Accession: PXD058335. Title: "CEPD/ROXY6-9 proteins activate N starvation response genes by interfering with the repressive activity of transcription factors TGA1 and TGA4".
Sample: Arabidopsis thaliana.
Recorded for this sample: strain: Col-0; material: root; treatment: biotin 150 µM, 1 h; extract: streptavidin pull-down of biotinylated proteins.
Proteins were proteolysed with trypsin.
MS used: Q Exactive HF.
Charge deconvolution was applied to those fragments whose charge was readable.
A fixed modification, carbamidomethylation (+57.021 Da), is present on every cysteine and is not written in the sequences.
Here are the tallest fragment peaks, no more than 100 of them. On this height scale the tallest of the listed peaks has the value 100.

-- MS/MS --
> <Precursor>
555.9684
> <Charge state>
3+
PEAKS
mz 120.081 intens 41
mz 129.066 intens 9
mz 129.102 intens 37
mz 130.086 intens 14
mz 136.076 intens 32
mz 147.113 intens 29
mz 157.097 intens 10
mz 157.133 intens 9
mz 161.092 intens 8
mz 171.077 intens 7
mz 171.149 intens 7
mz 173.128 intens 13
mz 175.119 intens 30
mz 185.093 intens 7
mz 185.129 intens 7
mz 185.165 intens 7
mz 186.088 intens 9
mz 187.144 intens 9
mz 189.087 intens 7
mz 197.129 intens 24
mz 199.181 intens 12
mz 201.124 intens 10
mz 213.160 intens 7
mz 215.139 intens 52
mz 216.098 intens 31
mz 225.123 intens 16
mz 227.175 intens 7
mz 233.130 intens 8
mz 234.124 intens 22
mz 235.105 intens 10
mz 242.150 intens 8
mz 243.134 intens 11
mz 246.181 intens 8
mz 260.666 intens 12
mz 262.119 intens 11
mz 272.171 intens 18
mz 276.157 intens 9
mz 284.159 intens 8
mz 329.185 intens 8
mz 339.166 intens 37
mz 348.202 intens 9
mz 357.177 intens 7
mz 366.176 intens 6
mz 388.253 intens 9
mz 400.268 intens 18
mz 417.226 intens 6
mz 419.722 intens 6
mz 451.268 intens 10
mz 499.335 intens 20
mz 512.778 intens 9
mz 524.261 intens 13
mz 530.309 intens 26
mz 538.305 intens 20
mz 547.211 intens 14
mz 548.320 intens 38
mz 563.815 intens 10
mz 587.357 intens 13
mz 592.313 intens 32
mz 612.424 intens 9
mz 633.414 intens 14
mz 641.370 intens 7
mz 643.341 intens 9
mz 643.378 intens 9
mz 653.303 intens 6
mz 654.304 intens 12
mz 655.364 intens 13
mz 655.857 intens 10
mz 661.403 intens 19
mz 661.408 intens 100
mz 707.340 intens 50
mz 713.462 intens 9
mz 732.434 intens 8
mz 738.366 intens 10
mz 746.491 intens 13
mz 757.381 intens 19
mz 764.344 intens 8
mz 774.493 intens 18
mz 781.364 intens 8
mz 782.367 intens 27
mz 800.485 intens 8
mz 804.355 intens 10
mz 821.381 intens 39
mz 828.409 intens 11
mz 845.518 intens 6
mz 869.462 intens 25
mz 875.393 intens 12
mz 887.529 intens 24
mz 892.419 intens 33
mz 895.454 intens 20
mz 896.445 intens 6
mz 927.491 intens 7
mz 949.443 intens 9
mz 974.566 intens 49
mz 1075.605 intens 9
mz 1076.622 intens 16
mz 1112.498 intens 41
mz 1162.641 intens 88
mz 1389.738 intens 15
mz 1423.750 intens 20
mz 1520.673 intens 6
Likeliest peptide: ELNFSTSSSTLVKPR
Assignment confidence: probable
Mods: none | Calculated mass: 1664.8733 Da | Precursor error: +6.0 ppm | Share of listed intensity explained: 29% | Cleavages seen: 13 of 14 | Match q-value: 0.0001 | Protein: Transcription factor MYC2 (MYC2, Q39204) | Residues: 348-362 | Protein's organism: Arabidopsis thaliana | Neutral mass: 1664.883 Da | Order not fixed by the main ion series: E1-L2
Identified fragments: 120.081: immonium F; 175.119: y1; 215.139: a2; 225.123: b2-H2O; 243.134: b2; 272.171: y2; 329.185: a3; 339.166: b3-H2O; 357.177: b3; 400.268: y3; 499.335: y4; 538.305: y10^2+; 612.424: y5; 655.364: y12^2+; 713.462: y6; 800.485: y7; 887.529: y8; 974.566: y9; 1075.605: y10; 1162.641: y11; 1423.750: y13